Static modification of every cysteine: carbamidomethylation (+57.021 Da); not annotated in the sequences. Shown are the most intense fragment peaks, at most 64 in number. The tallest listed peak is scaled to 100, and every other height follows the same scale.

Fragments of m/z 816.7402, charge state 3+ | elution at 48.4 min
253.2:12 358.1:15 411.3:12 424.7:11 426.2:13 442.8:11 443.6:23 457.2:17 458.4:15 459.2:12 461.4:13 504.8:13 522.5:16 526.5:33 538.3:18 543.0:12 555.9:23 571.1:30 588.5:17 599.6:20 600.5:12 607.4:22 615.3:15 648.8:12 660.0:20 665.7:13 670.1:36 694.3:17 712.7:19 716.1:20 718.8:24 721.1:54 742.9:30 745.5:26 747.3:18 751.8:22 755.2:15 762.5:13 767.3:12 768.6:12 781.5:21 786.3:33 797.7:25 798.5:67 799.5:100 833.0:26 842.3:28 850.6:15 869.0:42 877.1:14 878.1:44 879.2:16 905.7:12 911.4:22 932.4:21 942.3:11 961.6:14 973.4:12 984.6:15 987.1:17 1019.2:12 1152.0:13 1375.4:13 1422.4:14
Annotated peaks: 721.1 is y12^2 | 786.3 is y13^2 +E | 842.3 is y14^2 +L | 878.1 is y15^2 +A | 987.1 is y17^2 +AF | 694.3 is b6 | 718.8 is b13^2 | 869.0 is y15-18^2 | 459.2 is b4-17 | 747.3 is b7-18
Sequences that fit:
- IYQAAFALEQANDYLEQHPNL (0.90)
Modified residues: none | Precursor error: +9.4 ppm | Explained intensity: 21% | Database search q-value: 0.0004 | From protein: Glutamyl-tRNA(Gln) amidotransferase subunit A (gatA, A0A2T5IMB0) | Location: 464-484 | Measured neutral mass: 2447.199 Da

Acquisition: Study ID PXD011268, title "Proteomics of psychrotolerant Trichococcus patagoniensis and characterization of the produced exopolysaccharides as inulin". Source organism: Trichococcus patagoniensis. Sample details: strain: DSM 18806T; material: cells; treatment: growth at 0 °C; extract: French press lysate, in-gel tryptic digest; fraction: gel slice b. Protease: trypsin. Precursors were fragmented using CID; instrument: LTQ Orbitrap. Fragment tolerance: 0.5 m/z.